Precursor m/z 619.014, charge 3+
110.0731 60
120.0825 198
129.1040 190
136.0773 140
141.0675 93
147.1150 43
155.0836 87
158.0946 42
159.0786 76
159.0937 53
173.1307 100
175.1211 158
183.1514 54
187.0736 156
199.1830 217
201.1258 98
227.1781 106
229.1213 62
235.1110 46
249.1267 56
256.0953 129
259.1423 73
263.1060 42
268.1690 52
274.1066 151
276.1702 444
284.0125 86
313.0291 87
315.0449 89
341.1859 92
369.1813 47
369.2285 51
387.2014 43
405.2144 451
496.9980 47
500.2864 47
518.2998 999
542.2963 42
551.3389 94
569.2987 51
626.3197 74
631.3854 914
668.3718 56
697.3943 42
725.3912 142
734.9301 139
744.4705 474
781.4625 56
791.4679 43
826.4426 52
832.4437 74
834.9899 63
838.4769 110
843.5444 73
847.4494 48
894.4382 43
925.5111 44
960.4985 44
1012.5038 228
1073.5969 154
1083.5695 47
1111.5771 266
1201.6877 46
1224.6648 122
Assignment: ADSLGPLKDDVLLLETR (prob. 0.99)
Formula: C81H139N21O28
Bond coverage: 12 of 16
Taxon: Homo sapiens
Assignments: y1 at 175.1211 | y2 at 276.1702 | y3 at 405.2144 | y4 at 518.2998 | y5 at 631.3854 | y6 at 744.4705 | y7 at 843.5444 | y9 at 1073.5969 | y10 at 1201.6877 | y13^2 at 734.9301 | y14^2 at 791.4679 | y15^2 at 834.9899 | b2 at 187.0736 | b3 at 274.1066 | b10 at 1012.5038 | b11 at 1111.5771 | b12 at 1224.6648 | y1-NH3 at 158.0946 | y2-NH3 at 259.1423 | y3-H2O at 387.2014 | y4-H2O at 500.2864 | b3-H2O at 256.0953 | b4-H2O at 369.1813 | a2 at 159.0786 | int(GP) at 155.0836 | int(SL-CO) at 173.1307 | int(LL-CO) at 199.1830 | int(SL) at 201.1258 | int(LL) at 227.1781 | int(LGP) at 268.1690 | int(PLKDD) at 569.2987 | int(PLKDDV) at 668.3718

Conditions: This one is from Homo sapiens. MS2 fragmentation method: HCD.